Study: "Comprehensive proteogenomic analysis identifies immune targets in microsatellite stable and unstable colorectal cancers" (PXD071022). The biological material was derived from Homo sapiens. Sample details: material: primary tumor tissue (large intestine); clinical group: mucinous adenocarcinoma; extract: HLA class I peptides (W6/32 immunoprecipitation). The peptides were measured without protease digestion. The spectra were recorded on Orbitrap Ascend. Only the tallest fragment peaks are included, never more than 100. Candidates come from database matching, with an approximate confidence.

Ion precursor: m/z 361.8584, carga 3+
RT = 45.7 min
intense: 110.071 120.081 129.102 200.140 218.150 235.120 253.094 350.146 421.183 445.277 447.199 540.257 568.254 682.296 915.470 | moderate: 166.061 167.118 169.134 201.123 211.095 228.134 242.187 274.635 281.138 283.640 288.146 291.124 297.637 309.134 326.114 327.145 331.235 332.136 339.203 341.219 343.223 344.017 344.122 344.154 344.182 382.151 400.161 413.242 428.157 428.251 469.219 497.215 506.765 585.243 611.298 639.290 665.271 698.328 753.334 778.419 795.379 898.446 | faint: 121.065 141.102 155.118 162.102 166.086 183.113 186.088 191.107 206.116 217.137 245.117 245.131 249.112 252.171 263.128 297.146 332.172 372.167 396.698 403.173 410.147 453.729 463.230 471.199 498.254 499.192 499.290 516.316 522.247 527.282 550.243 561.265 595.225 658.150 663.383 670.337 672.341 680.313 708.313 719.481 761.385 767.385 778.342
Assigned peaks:
H immonium	110.07
F immonium	120.08
a2	141.10
y2-18	200.14
y2-17	201.12
b4^2+	211.10
y2	218.15
b3-18	288.15
y3	331.24
internal PHD	350.15
internal HDF	400.16
b4-18	403.17
b4	421.18
y4-17	428.25
y4	445.28
internal HDFA	471.20
internal PHDF	497.22
y9-17^2+	498.25
y5-17	499.29
y9^2+	506.77
y5	516.32
a5	540.26
b5-18	550.24
b5	568.25
a6	611.30
b6	639.29
y6	663.38
internal PHDFAN	682.30
b7	753.33
y7-17	761.39
y8-17	898.45
y8	915.47
Best hit: APHDFANIKA
Confidence: 0.99
Modifications: none; Molecular formula: C49H74N14O14; Matched intensity: 46%; Bond coverage: 7 of 9; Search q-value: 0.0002; Species: Homo sapiens; Measured neutral mass: 1082.553 Da; Stretches of unproven order: H3-D4, K9-A10